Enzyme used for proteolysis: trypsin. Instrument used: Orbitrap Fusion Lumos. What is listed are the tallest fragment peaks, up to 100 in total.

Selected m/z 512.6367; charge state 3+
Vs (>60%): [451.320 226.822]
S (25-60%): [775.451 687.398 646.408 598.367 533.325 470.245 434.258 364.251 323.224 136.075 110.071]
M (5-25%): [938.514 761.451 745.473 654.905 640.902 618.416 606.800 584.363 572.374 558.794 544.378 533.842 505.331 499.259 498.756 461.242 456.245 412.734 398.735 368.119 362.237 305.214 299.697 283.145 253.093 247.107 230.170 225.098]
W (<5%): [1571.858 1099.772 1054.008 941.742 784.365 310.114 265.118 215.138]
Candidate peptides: {"(tmtpro)-EVIEYFK(tmtpro)": "99%"}
Modifications: a TMTpro tag on the N-terminus and a TMTpro tag on K7
Elemental formula: C61[13C]14H116N10[15N]4O19
Theoretical neutral mass: 1534.8892 Da
Share of listed intensity explained: 34%
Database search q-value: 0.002
Stretches of unproven order: none
Assignments: [(451.320, "y1"), (533.325, "b2"), (775.451, "b4"), (136.075, "immonium Y"), (434.258, "b1"), (646.408, "b3"), (761.451, "y3"), (505.331, "a2"), (938.514, "b5"), (305.214, "whole tag"), (299.697, "y2++"), (618.416, "a3")]